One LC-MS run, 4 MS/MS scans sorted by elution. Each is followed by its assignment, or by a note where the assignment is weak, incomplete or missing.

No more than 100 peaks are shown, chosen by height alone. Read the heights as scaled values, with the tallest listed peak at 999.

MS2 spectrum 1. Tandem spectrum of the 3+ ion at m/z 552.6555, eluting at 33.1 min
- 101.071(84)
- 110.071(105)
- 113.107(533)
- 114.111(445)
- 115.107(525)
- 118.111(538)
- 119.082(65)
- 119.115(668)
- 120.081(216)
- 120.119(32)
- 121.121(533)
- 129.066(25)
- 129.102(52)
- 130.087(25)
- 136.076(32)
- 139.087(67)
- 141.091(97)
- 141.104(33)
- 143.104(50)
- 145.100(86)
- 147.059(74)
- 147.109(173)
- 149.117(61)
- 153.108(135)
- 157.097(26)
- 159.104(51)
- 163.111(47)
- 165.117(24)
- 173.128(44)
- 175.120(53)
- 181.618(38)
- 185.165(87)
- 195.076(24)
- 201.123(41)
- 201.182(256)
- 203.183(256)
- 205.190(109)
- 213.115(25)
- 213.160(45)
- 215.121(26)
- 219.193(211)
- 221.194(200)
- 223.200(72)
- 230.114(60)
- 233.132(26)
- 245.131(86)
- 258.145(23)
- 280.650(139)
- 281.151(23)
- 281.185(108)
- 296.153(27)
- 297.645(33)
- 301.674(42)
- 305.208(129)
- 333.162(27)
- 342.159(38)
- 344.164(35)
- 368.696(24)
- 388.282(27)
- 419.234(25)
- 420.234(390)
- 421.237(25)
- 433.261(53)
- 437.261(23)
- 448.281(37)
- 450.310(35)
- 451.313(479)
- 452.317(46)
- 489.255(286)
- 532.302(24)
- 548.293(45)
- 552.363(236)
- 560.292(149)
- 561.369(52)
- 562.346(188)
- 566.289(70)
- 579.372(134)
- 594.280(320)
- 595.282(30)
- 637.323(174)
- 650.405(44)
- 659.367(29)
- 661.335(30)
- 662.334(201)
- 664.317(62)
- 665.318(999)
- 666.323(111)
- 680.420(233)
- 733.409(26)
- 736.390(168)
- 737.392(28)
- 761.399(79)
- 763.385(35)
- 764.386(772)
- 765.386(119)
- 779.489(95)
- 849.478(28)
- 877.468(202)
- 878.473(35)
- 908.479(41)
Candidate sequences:
1) [iTRAQ8plex]-DC[Propionamide]AVIVTQK[iTRAQ8plex] | fairly confident
Mass error: -5.5 ppm | Intensity explained: 63%
Fragment assignments:
ion	m/z
Q immonium	101.071
tag reporter	113.107
tag reporter	114.111
tag reporter	115.107
tag reporter	118.111
tag reporter	119.115
tag reporter	120.119
tag reporter	121.121
VT-28 internal	173.128
VI-28 internal	185.165
VT internal	201.123
VI internal	213.160
TQ internal	230.114
tag ion	305.208
b1	420.234
b1 M+1	421.237
y1	451.313
y1 M+1	452.317
y2-17	562.346
a2	566.289
y2	579.372
b2	594.280
b2 M+1	595.282
a3	637.323
b3	665.318
b3 M+1	666.323
y3	680.420
a4	736.390
a4 M+1	737.392
b4	764.386
b4 M+1	765.386
y4	779.489
a5	849.478
b5	877.468
b5 M+1	878.473

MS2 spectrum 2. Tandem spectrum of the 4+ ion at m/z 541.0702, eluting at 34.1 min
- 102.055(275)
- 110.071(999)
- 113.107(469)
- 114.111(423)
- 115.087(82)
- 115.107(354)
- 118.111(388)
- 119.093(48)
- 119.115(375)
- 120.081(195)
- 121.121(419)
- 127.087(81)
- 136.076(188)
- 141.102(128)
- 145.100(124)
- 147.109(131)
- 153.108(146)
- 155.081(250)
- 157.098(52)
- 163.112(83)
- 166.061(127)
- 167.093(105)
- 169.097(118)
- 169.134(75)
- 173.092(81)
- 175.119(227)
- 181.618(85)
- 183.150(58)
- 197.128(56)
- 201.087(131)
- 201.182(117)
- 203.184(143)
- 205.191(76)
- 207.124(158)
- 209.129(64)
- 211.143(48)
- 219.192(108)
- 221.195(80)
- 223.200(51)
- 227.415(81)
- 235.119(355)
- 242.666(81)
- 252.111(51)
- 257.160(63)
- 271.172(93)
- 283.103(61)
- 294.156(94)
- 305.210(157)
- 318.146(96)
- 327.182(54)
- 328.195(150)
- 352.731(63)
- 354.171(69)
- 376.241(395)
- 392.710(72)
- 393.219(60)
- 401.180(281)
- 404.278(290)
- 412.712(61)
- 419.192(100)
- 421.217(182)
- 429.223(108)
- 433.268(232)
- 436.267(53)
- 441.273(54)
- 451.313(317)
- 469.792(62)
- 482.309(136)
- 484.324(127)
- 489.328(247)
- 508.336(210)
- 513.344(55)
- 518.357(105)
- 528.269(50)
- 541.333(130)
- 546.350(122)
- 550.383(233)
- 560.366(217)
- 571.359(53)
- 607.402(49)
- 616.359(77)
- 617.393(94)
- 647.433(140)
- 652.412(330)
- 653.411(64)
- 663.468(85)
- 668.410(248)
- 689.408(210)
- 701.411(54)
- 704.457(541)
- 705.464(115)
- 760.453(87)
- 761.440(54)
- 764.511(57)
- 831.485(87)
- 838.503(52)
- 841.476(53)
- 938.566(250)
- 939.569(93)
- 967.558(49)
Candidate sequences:
1) [iTRAQ8plex]-AIAEAAVVGHPH[Carbamidomethyl]PVK[iTRAQ8plex] | tentative
Fragment assignments:
ion	m/z
E immonium	102.055
H immonium	110.071
tag reporter	113.107
tag reporter	114.111
tag reporter	115.107
tag reporter	118.111
tag reporter	119.115
tag reporter	121.121
VGH internal	294.156
tag ion	305.210
VVGH internal	393.219
y1	451.313
b2	489.328
y2	550.383
b3	560.366
y8^2+	616.359
y3	647.433
b4	689.408
y10^2+	701.411
b6	831.485
y5	938.566
y5 M+1	939.569

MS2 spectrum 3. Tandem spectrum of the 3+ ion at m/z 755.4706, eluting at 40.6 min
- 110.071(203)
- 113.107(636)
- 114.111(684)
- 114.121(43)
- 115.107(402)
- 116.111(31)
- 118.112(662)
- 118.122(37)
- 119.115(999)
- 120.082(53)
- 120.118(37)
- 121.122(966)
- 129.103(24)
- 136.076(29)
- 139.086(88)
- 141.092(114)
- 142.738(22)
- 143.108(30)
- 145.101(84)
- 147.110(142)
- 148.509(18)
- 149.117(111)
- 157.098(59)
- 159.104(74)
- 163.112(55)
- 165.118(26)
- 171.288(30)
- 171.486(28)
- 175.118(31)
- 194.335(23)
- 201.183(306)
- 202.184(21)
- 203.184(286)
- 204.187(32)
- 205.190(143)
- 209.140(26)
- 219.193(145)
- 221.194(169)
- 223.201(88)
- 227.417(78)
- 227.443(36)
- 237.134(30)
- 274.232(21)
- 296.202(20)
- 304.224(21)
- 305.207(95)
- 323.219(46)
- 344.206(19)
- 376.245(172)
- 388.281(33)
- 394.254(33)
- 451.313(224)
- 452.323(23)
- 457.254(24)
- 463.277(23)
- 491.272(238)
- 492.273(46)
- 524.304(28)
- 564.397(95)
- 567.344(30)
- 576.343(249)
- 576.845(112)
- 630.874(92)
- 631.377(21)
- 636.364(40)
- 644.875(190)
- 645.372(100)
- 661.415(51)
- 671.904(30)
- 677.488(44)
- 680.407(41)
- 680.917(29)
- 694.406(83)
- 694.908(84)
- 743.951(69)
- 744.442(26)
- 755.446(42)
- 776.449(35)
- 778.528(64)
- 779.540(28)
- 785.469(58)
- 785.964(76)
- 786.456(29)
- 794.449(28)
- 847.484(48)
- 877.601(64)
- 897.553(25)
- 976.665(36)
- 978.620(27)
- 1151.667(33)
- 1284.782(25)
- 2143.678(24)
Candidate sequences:
1) [iTRAQ8plex]-AN[Deamidated]K[iTRAQ8plex]LDHVVTIIK[iTRAQ8plex] | confident
Mass error: -5.8 ppm | Intensity explained: 68% | Protein: type I protein arginine methyltransferase (PRMT1, A0A8C2RUU1) | Residues: 114-125
Fragment assignments:
ion	m/z
H immonium	110.071
tag reporter	113.107
tag reporter	114.111
tag reporter	114.121
tag reporter	115.107
tag reporter	116.111
tag reporter	118.112
tag reporter	118.122
tag reporter	119.115
tag reporter	120.118
tag reporter	121.122
b1	376.245
y1	451.313
a2	463.277
b2	491.272
b2 M+1	492.273
y2	564.397
b5-18^2+	567.344
b5^2+	576.343
b5^2+ M+1	576.845
b6-17^2+	636.364
b6^2+	644.875
b6^2+ M+1	645.372
N[Deamidated]K[iTRAQ8plex]L internal	661.415
y3	677.488
b7^2+	694.406
b7^2+ M+1	694.908
b8^2+	743.951
y4	778.528
b9-18^2+	785.469
b9-17^2+	785.964
b9^2+	794.449
y5	877.601
y6	976.665
b5	1151.667

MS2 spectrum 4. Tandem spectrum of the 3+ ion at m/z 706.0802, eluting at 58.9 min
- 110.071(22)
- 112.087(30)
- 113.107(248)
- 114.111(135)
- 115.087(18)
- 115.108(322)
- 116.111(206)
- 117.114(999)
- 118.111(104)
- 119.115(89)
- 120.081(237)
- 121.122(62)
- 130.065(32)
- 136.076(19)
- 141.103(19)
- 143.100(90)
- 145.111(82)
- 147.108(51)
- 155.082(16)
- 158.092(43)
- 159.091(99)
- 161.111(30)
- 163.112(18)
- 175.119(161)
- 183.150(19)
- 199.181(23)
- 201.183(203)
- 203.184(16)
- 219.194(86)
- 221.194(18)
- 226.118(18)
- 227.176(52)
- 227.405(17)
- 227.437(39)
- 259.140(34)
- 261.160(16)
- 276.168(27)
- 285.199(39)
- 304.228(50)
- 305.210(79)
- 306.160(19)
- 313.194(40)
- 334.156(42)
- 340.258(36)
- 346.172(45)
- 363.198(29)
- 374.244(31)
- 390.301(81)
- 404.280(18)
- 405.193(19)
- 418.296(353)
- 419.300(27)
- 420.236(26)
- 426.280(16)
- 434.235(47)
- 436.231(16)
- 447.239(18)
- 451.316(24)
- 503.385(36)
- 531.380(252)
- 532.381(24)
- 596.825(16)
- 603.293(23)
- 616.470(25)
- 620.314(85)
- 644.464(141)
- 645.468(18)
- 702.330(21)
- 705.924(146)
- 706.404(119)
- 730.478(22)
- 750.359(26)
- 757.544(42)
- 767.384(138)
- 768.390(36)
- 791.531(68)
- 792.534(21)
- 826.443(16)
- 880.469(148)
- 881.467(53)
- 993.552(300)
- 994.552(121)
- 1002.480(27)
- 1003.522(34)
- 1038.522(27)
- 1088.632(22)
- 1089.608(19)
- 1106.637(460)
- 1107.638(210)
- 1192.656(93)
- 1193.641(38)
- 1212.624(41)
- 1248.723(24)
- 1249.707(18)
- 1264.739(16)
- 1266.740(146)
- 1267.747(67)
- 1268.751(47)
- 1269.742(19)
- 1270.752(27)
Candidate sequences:
1) [iTRAQ8plex]-LLLLFPLTAQHENFR | confident
Mass error: +1.9 ppm | Intensity explained: 46%
Fragment assignments:
ion	m/z
H immonium	110.071
R-17 immonium	112.087
tag reporter	113.107
tag reporter	114.111
tag reporter	115.108
tag reporter	116.111
tag reporter	117.114
tag reporter	118.111
tag reporter	119.115
tag reporter	121.122
y1-17	158.092
y1	175.119
tag ion	305.210
LLL internal	340.258
LLF internal	374.244
a1	390.301
b1	418.296
b1 M+1	419.300
y3	436.231
a2	503.385
b2	531.380
b2 M+1	532.381
a3	616.470
b3	644.464
b3 M+1	645.468
y5	702.330
b4	757.544
y8	1002.480
y10	1212.624

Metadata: The material is from Capra hircus. Recorded for this sample: strain: Anhui white goat; material: ovary; itraq mix: prepubertal and pubertal ovaries. Digestion: trypsin. The measurements were made on Q Exactive HF.